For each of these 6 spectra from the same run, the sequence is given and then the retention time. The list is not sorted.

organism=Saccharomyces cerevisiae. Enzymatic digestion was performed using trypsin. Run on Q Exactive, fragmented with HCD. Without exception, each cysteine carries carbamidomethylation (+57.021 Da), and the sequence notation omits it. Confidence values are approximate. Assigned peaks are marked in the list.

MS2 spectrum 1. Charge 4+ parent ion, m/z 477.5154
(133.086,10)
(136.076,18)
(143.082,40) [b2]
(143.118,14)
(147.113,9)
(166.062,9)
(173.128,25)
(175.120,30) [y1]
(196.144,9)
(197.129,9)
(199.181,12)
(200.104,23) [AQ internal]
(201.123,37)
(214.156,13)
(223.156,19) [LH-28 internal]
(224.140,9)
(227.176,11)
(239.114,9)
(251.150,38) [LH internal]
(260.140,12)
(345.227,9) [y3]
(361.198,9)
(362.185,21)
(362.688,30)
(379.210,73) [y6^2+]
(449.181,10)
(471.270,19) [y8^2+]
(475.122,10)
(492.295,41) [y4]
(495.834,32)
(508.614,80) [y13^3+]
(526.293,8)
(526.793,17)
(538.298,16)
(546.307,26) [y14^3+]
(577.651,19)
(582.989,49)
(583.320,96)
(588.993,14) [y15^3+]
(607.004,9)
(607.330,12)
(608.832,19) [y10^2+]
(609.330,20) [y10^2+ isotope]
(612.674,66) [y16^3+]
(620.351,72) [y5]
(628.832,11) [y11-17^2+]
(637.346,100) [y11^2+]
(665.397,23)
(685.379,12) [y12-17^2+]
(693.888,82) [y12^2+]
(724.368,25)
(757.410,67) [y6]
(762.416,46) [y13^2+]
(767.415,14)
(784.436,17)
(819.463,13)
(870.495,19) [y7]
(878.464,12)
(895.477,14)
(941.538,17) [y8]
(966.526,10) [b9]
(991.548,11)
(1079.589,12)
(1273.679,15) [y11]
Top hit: AAQLHLGFQALHQFAVR
Est. probability: 0.99
RT (min): 95.4

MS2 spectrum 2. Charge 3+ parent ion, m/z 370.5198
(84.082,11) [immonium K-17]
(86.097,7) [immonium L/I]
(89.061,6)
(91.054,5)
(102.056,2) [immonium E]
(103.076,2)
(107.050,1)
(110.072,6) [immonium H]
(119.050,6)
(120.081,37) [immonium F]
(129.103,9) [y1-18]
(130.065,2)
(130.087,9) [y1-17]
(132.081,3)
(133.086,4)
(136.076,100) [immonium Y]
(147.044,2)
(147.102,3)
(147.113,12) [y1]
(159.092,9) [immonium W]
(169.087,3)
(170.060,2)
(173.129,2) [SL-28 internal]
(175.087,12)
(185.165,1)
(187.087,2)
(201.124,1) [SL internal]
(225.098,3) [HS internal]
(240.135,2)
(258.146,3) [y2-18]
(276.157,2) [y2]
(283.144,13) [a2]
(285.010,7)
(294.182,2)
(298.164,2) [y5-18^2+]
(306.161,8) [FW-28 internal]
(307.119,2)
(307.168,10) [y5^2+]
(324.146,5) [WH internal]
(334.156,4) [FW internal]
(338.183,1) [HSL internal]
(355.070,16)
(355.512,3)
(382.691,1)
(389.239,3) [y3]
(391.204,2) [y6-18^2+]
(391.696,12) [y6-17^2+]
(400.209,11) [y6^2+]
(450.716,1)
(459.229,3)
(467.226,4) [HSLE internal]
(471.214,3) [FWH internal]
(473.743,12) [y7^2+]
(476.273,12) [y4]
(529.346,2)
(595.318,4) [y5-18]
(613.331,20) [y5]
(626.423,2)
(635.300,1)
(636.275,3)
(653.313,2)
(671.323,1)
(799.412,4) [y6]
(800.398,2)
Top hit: YFWHSLEK
Est. probability: 0.99
RT (min): 82.1

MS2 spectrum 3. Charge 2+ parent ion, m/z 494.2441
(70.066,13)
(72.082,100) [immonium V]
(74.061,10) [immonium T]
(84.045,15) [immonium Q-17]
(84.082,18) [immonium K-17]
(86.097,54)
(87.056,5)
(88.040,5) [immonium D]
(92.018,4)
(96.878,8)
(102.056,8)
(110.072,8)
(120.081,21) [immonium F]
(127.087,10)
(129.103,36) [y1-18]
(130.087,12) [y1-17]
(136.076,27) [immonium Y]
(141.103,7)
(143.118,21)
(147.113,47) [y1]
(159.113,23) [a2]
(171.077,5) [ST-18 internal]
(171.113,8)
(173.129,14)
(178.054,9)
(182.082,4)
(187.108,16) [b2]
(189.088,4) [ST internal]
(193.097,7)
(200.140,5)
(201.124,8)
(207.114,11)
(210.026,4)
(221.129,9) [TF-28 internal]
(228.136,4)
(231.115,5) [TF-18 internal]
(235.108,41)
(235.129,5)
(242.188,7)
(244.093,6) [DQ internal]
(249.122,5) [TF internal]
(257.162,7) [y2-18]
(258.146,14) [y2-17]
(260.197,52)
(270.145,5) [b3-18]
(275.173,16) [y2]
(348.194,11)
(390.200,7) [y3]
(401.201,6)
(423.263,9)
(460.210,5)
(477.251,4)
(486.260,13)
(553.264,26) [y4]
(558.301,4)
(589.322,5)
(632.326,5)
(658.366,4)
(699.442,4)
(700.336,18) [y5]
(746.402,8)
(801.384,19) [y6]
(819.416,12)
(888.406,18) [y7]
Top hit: VSTFYDQK
Est. probability: 0.99
RT (min): 63.7

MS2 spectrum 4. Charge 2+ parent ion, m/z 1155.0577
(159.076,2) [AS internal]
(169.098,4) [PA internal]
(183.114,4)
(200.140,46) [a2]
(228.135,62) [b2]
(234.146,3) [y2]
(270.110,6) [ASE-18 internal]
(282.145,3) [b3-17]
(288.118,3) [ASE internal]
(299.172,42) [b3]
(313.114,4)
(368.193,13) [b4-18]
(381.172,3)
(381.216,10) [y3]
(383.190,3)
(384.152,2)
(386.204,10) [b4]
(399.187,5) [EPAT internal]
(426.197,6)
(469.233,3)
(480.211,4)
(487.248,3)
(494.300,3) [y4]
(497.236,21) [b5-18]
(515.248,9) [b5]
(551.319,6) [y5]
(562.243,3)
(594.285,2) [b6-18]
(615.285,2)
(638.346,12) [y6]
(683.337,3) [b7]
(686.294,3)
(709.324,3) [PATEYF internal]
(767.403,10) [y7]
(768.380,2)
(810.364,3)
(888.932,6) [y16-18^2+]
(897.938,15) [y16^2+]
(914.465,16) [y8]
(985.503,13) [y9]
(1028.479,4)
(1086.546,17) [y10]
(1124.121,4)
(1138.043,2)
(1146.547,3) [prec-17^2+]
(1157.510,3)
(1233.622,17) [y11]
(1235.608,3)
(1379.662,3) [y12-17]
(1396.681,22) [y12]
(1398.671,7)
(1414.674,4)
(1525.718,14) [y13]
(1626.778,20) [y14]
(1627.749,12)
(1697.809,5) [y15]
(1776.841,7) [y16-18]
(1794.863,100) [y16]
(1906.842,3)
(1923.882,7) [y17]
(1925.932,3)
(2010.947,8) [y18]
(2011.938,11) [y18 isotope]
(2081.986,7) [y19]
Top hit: NIASEPATEYFTAFESGIFSK
Est. probability: 0.99
RT (min): 107.7

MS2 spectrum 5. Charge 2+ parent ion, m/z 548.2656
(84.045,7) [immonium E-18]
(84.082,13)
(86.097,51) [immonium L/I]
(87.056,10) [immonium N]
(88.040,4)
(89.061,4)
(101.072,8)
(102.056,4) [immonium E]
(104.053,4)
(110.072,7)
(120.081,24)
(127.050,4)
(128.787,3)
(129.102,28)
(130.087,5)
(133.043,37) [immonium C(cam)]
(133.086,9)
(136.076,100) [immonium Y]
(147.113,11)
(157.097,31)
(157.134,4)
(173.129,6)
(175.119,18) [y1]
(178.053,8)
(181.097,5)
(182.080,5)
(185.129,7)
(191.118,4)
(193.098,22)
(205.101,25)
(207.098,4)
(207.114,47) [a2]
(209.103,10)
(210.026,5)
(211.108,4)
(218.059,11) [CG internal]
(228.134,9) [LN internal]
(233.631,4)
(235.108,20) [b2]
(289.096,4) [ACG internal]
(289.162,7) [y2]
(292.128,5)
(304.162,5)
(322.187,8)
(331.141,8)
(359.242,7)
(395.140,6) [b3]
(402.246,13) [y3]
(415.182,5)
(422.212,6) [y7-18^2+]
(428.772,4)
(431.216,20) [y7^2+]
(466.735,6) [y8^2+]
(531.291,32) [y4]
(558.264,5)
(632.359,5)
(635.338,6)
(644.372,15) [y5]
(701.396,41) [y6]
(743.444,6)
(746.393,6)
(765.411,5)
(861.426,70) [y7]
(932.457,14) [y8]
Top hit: YACGIELNR
Est. probability: 0.99
RT (min): 71.5

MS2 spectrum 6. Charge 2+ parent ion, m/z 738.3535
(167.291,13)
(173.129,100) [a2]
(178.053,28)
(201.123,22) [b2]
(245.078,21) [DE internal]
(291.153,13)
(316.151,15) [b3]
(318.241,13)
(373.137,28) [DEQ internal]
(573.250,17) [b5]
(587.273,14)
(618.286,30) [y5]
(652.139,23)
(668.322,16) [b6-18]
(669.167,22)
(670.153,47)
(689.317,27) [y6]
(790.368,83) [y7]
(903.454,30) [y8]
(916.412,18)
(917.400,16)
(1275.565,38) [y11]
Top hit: TVDEQITANENNK
Est. probability: 0.99
RT (min): 58.4